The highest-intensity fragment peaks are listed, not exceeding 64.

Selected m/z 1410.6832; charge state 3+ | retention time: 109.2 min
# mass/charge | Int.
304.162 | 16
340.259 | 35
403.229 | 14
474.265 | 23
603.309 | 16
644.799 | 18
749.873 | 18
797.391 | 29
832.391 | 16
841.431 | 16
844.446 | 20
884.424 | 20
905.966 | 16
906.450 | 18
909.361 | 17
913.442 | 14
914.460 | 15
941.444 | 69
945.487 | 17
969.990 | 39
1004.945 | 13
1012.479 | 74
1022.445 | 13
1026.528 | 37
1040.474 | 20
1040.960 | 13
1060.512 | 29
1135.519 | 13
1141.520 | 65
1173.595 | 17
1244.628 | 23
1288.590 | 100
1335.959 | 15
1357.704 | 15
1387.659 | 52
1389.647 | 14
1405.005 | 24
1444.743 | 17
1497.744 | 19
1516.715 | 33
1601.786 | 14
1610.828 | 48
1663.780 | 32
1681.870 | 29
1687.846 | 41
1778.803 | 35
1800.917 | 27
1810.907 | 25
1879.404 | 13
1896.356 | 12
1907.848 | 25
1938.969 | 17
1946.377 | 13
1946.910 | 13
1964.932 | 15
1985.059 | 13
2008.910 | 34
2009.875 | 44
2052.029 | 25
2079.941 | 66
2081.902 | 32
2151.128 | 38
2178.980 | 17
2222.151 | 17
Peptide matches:
1) ILLVDDEDDLREALAEQLVATEDFEVFEAGSGHEAVER (prob. 99%)
Precursor error: -0.2 ppm | Matched intensity: 71% | Backbone bonds with an ion: 27 of 37 | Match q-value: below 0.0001 | Protein's organism: Paracoccus denitrificans | Precursor neutral mass: 4229.028 Da
Peak identities: 1288.590 [y12] | 1012.479 [y10] | 941.444 [y9] | 2079.941 [y19] | 1141.520 [y11] | 1387.659 [y13] | 1610.828 [b14] | 969.990 [b17++] | 2151.128 [b19] | 1026.528 [b18++] | 340.259 [b3] | 1778.803 [y16] | 2008.910 [y18] | 1516.715 [y14] | 1663.780 [y15] | 797.391 [y7] | 1681.870 [b15] | 1810.907 [b16] | 2052.029 [b18] | 1907.848 [y17] | 1405.005 [prec-NH3+++] | 474.265 [y4] | 884.424 [y8] | 1040.474 [y19++] | 1497.744 [b13] | 644.799 [y12++] | 2222.151 [b20] | 2178.980 [y20] | 1938.969 [b17] | 905.966 [b16++] | 603.309 [y5] | 841.431 [b15++] | 832.391 [y15++] | 304.162 [y2] | 1601.786 [y29++] | 403.229 [y3] | 913.442 [b8] | 1004.945 [y18++] | 1896.356 [y34++]

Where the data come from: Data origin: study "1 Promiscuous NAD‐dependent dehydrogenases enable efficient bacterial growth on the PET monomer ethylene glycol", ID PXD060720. The sample was prepared from Paracoccus denitrificans SD1. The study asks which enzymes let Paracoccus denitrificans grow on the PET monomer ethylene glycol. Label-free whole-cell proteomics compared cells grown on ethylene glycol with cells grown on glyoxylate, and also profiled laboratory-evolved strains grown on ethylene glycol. Sample details: material: cells. Protease for the digest: trypsin. For these measurements the instrument was Orbitrap Exploris 480 and fragmentation was done by HCD.